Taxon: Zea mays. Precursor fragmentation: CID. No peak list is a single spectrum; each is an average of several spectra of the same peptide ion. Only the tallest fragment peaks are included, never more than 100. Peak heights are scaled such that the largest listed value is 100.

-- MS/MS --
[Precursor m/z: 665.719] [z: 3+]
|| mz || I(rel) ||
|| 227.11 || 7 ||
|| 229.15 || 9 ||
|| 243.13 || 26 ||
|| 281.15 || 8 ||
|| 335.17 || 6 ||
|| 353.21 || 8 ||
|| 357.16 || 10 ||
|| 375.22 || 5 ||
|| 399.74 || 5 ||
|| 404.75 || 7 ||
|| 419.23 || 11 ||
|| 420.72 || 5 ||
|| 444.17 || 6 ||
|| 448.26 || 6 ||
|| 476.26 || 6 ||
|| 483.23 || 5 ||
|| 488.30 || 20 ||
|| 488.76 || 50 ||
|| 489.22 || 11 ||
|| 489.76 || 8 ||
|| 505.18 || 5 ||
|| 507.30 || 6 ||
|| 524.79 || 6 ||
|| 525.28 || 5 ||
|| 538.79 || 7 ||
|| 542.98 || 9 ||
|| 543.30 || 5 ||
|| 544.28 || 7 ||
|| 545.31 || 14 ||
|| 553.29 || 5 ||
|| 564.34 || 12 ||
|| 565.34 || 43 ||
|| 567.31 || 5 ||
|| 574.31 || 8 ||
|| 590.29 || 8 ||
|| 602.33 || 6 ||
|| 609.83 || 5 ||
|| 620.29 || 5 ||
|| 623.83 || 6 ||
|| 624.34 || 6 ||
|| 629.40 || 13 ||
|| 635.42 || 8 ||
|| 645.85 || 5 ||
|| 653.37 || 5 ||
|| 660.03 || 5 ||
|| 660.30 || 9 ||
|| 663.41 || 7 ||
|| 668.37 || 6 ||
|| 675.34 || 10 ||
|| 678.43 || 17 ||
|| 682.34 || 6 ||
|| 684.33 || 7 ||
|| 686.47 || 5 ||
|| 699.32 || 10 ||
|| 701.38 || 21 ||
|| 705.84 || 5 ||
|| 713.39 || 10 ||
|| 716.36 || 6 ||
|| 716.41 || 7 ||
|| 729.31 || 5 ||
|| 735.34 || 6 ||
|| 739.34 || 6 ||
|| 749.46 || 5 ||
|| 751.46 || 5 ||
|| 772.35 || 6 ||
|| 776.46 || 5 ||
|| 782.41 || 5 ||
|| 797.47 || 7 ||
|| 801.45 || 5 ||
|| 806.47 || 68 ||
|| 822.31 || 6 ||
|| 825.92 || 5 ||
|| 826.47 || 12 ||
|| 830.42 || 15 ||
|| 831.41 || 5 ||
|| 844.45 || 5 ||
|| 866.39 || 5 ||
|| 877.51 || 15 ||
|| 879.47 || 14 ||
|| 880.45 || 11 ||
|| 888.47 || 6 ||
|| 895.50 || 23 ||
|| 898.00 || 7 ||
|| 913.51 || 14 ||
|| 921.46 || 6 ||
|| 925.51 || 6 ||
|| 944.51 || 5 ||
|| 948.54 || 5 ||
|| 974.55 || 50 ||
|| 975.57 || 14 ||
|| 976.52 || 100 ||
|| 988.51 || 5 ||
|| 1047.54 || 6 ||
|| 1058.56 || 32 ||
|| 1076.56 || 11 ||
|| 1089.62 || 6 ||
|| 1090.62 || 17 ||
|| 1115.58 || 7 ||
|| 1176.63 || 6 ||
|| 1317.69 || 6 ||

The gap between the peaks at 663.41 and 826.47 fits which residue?
That is a gap of 163.06, so it matches tyrosine (Y) (residue mass 163.06).

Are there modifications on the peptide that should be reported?
No, nothing to report.

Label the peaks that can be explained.
y5 565.34, y6 +L 678.43, y7 +A 749.46, y8 +G 806.47, y16(2+) 898.00, y17(2+) +T 948.54, b6 663.41, b7 +Y 826.47, b8 +S 913.51, b9 +Y 1076.56, b9(2+) 538.79, b11(2+) +LG 623.83, b12 +A 1317.69, b7-H2O(2+) 404.75, b8-H2O 895.50, b8-H2O(2+) 448.26, b9-H2O 1058.56, a6 635.42, precursor-NH3(3+) 660.03, internal PLAH 419.23, b11(2+) M+1 624.34

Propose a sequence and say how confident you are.
#1 VTLVHLYSYLGALPLAHK	99%

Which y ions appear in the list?
y5, y6, y7, y8, y16 and y17.

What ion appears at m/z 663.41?
Peak m/z 663.41 -> b6: the first 6 residues (VTLVHL), charge 1+.